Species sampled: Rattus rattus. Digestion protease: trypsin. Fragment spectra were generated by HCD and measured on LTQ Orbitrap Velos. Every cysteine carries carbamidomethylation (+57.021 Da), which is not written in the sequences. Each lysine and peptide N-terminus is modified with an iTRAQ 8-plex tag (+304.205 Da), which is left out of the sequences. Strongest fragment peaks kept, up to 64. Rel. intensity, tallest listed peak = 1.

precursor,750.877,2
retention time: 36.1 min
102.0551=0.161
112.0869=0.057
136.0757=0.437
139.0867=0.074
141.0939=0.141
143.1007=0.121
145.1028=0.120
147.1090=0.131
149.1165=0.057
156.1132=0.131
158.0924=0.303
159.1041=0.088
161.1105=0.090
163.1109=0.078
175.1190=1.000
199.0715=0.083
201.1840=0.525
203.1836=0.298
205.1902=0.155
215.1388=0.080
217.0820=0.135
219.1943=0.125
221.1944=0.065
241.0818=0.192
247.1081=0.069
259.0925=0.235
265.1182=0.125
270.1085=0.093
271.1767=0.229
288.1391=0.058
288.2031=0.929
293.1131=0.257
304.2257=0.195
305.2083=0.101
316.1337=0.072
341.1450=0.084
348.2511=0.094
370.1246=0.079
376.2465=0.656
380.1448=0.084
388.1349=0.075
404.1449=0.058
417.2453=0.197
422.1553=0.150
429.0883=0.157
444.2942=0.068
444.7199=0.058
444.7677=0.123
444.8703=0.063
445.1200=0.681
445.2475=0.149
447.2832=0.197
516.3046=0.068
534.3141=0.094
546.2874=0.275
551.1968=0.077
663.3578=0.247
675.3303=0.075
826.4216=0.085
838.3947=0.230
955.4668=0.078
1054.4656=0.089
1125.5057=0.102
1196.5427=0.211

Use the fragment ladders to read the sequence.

The precursor appears at m/z 750.877 with charge 2+; its neutral mass is 1499.739 Da.

The y ions, taken from the C-terminus, build up from water plus a proton (19.018):
y1 175.1190: +156.1012 = R
y2 288.2031: +113.0841 = L/I
y3 417.2453: +129.0422 = E
y4 546.2874: +129.0421 = E
y5 675.3303: +129.0429 = E
y6 838.3947: +163.0644 = Y
y8 1054.4656: +216.0709 = a mass that would fit D + T, or E + S
y9 1125.5057: +71.0401 = A
What is left from the last y ion to MH+: 375.24 = A with the terminal +304.21

Here is the b series, read from the N-terminus and starting from a proton (1.007):
b1 376.2465: +375.2392 = A with the terminal +304.21
b2 447.2832: +71.0367 = A
b3 534.3141: +87.0309 = S
b4 663.3578: +129.0437 = E
b5 826.4216: +163.0638 = Y
b6 955.4668: +129.0452 = E

The spectrum matches AASEYEEEIR, whose calculated mass is 1499.741 Da. Telling L from I takes more than these masses.

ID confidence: almost certain
Annotation:
102.0551,immonium E
112.0869,immonium R-NH3
136.0757,immonium Y
158.0924,y1-NH3
175.1190,y1
199.0715,SE-H2O internal
217.0820,SE internal
241.0818,EE-H2O internal
259.0925,EE internal
265.1182,EY-CO internal
271.1767,y2-NH3
288.2031,y2
293.1131,EY internal
305.2083,tag ion
348.2511,a1
370.1246,EEE-H2O internal
376.2465,b1
380.1448,SEY internal
388.1349,EEE internal
404.1449,EYE-H2O internal
417.2453,y3
422.1553,EYE internal
447.2832,b2
516.3046,b3-H2O
534.3141,b3
546.2874,y4
551.1968,EYEE internal
663.3578,b4
675.3303,y5
826.4216,b5
838.3947,y6
955.4668,b6
1054.4656,y8
1125.5057,y9